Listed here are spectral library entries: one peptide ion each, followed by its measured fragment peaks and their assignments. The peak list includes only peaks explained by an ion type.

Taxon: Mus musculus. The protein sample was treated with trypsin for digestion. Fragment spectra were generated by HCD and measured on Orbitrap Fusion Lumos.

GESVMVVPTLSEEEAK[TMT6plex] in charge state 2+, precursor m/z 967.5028
```text
159.076 / 18 [a2],
159.113 / 22 [SV-CO internal],
171.113 / 19 [PT-CO internal],
181.097 / 26 [PT-H2O internal],
187.071 / 54 [b2],
187.108 / 42 [SV internal],
199.071 / 13 [ES-H2O internal],
199.108 / 24 [PT internal],
203.121 / 75 [VM-CO internal],
217.082 / 17 [ES internal],
230.170 / 110 [intact tag],
231.116 / 97 [VM internal],
256.093 / 111 [b3-H2O],
274.103 / 76 [b3],
294.181 / 22 [PTL-H2O internal],
300.138 / 65 [SVM-H2O internal],
312.192 / 16 [PTL internal],
318.148 / 56 [SVM internal],
330.185 / 21 [VMV internal],
345.177 / 21 [a4],
355.161 / 109 [b4-H2O],
373.172 / 50 [b4],
376.276 / 150 [y1],
399.224 / 24 [PTLS internal],
417.217 / 21 [SVMV internal],
447.313 / 189 [y2],
476.217 / 22 [a5],
486.202 / 45 [b5-H2O],
504.213 / 31 [b5],
558.345 / 20 [y3-H2O],
575.286 / 22 [a6],
576.356 / 117 [y3],
585.270 / 42 [b6-H2O],
603.281 / 27 [b6],
657.309 / 15 [PTLSEE internal],
687.387 / 20 [y4-H2O],
705.398 / 114 [y4],
816.431 / 17 [y5-H2O],
834.441 / 74 [y5],
903.462 / 21 [y6-H2O],
921.472 / 222 [y6],
1034.556 / 98 [y7],
1117.594 / 19 [y8-H2O],
1135.605 / 81 [y8],
1214.646 / 109 [y9-H2O],
1232.657 / 999 [y9],
1313.714 / 22 [y10-H2O],
1331.725 / 191 [y10],
1430.794 / 48 [y11],
1561.834 / 29 [y12]
```
Assignment confidence: almost certain

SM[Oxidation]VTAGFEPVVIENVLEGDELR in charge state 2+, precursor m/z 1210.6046
```text
120.081 / 75 [imm(F)],
158.092 / 29 [y1-NH3],
171.076 / 35 [b2-CH4SO],
175.119 / 158 [y1],
230.114 / 32 [TAG internal],
235.075 / 407 [b2],
270.145 / 58 [b3-CH4SO],
288.203 / 185 [y2],
296.197 / 116 [PVV internal],
334.143 / 107 [b3],
371.193 / 30 [b4-CH4SO],
377.183 / 42 [TAGF internal],
399.236 / 26 [y3-H2O],
409.281 / 36 [PVVI internal],
417.181 / 115 [b4-H2O],
417.246 / 245 [y3],
435.191 / 46 [b4],
456.246 / 51 [VIEN internal],
488.217 / 51 [b5-H2O],
499.252 / 27 [b6-CH4SO],
506.228 / 33 [b5],
532.273 / 26 [y4],
538.324 / 42 [PVVIE internal],
545.238 / 42 [b6-H2O],
589.295 / 252 [y5],
652.368 / 56 [PVVIEN internal],
718.337 / 84 [y6],
814.396 / 26 [y7-NH3],
831.421 / 138 [y7],
930.489 / 39 [y8],
1027.507 / 39 [y9-NH3],
1044.533 / 169 [y9],
1173.575 / 132 [y10],
1174.578 / 134 [y10 13C],
1286.659 / 196 [y11],
1385.727 / 127 [y12],
1386.729 / 172 [y12 13C],
1564.834 / 52 [y14-NH3],
1581.848 / 583 [y14],
1582.851 / 999 [y14 13C],
1692.877 / 52 [y15-H2O],
1693.881 / 92 [y15-H2O 13C],
1710.891 / 81 [y15],
1857.951 / 28 [y16],
1914.979 / 58 [y17]
```
Assignment confidence: almost certain